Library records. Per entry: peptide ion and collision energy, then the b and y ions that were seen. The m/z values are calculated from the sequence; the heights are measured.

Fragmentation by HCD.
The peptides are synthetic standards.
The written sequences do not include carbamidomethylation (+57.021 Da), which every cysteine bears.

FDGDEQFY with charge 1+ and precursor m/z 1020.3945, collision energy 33
435.151	100.0% b4+
263.103	63.0% b2+
182.081	61.0% y1+
564.194	47.0% b5+
692.252	47.0% b6+
320.124	36.0% b3+
329.150	27.0% y2+
839.321	12.0% b7+

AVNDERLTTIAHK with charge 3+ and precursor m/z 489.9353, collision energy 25
649.347	100.0% y11++
171.113	9.0% b2+
534.812	8.0% y9++
592.325	7.0% y10++
698.881	6.0% y12++
569.341	2.0% y5+
147.113	1.0% y1+
592.817	1.0% b11++

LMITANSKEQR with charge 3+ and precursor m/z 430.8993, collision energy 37
933.475	100.0% y8+
832.427	93.0% y7+
175.119	92.0% y1+
303.178	91.0% y2+
761.390	91.0% y6+
647.347	85.0% y5+
432.220	58.0% y3+
467.241	53.0% y8++
560.315	44.0% y4+
245.132	41.0% b2+
381.199	34.0% y6++
416.717	33.0% y7++
324.177	19.0% y5++
523.783	12.0% y9++
430.239	9.0% b8++
1046.559	6.0% y9+
280.661	4.0% y4++

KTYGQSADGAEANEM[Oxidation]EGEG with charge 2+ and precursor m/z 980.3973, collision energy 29
851.389	100.0% b8+
1108.491	91.0% b11+
979.448	84.0% b10+
1179.528	73.0% b12+
711.810	70.0% b14++
538.181	65.0% y5+
736.362	59.0% b7+
578.293	50.0% b5+
1293.571	40.0% b13+
665.325	29.0% b6+
785.328	25.0% b15++
647.289	24.0% b13++
849.849	23.0% b16++
393.213	22.0% b3+
781.267	22.0% y7+
908.411	22.0% b9+
1422.613	19.0% b14+
230.150	18.0% b2+
667.224	18.0% y6+
852.304	18.0% y8+
878.360	18.0% b17++
262.103	12.0% y3+
590.267	12.0% b12++
942.881	12.0% b18++
981.347	11.0% y9+
205.082	10.0% y2+
554.749	10.0% b11++
1295.469	3.0% y13+
490.228	2.0% b10++
1052.384	2.0% y10+

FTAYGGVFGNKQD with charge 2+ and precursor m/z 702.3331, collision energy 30
921.442	100.0% y9+
708.331	82.1% y6+
249.123	62.7% b2+
1155.543	59.7% y11+
1084.506	58.2% y10+
561.263	53.7% y5+
390.198	31.3% y3+
864.421	29.9% y8+
320.160	26.9% b3+
262.103	19.4% y2+
134.045	17.9% y1+
504.241	17.9% y4+
807.400	14.9% y7+
696.335	11.9% b7+
1256.591	9.0% y12+
542.757	7.5% y10++
597.267	6.0% b6+
1142.563	6.0% b11+
483.224	4.5% b4+
540.245	4.5% b5+
578.275	4.5% y11++

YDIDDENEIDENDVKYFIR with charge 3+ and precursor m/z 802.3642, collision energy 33
279.098	100.0% b2+
598.335	71.0% y4+
1298.638	70.0% y10+
726.430	49.0% y5+
435.271	42.0% y3+
825.498	37.0% y6+
1183.611	32.0% y9+
175.119	29.0% y1+
649.822	29.0% y10++
1054.568	28.0% y8+
706.364	26.0% y11++
1411.722	23.0% y11+
827.907	21.0% y13++
949.942	21.0% y15++
1007.455	21.0% y16++
288.203	20.0% y2+
940.525	18.0% y7+
592.309	15.0% y9++
892.429	15.0% y14++
770.886	14.0% y12++
1063.997	12.0% y17++
527.788	8.0% y8++
392.182	6.0% b3+
507.209	6.0% b4+
1540.764	6.0% y12+
1121.511	3.0% y18++
363.719	2.0% y5++
470.766	2.0% y7++
622.235	2.0% b5+

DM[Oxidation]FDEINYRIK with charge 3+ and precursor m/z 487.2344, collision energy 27
599.317	100.0% y9++
525.783	38.0% y8++
693.404	25.0% y5+
263.070	21.0% b2+
468.269	17.0% y7++
579.361	12.0% y4+
403.748	9.0% y6++
806.488	6.0% y6+
147.113	5.0% y1+
347.206	5.0% y5++
416.298	5.0% y3+
654.208	5.0% b5+
935.531	5.0% y7+
525.165	3.0% b4+
672.834	3.0% y10++
260.197	2.0% y2+
290.184	2.0% y4++
410.138	2.0% b3+
1050.558	2.0% y8+

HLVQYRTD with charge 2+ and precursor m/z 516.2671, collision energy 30
781.384	100.0% y6+
251.150	72.0% b2+
894.468	42.0% y7+
682.315	23.0% y5+
350.219	9.0% b3+
554.257	7.0% y4+
399.224	4.0% b6++
478.277	4.0% b4+
449.748	3.0% b7++
235.092	1.0% y2+
391.194	1.0% y3+
641.341	1.0% b5+

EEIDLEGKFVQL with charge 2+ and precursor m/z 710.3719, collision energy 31
259.092	100.0% b2+
691.414	40.0% y6+
820.456	30.0% y7+
1048.567	27.0% y9+
260.160	25.0% y2+
487.203	24.0% b4+
1061.515	20.0% b9+
933.540	17.0% y8+
1160.583	15.0% b10+
1161.651	13.0% y10+
132.102	11.0% y1+
372.177	8.0% b3+
600.288	8.0% b5+
634.392	8.0% y5+
729.330	6.0% b6+
914.447	6.0% b8+
359.229	4.0% y3+
506.297	3.0% y4+
786.352	3.0% b7+
1288.642	1.0% b11+

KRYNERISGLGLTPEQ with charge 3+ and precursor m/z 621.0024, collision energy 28
744.918	100.0% b13++
857.965	56.0% b15++
373.172	55.0% y3+
147.076	31.0% y1+
694.394	19.0% b12++
637.852	6.0% b11++
474.219	5.0% y4+
276.119	3.0% y2+
609.341	3.0% b10++

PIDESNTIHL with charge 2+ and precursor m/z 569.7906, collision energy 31
928.437	100.0% y8+
269.161	95.0% y2+
1041.521	30.0% y9+
211.144	26.0% b2+
326.171	21.0% b3+
684.367	16.0% y6+
813.410	15.0% y7+
455.214	11.0% b4+
382.245	10.0% y3+
504.243	10.0% b9++
757.336	7.0% b7+
542.246	5.0% b5+
483.293	4.0% y4+
597.336	4.0% y5+
656.289	4.0% b6+
870.420	4.0% b8+
132.102	3.0% y1+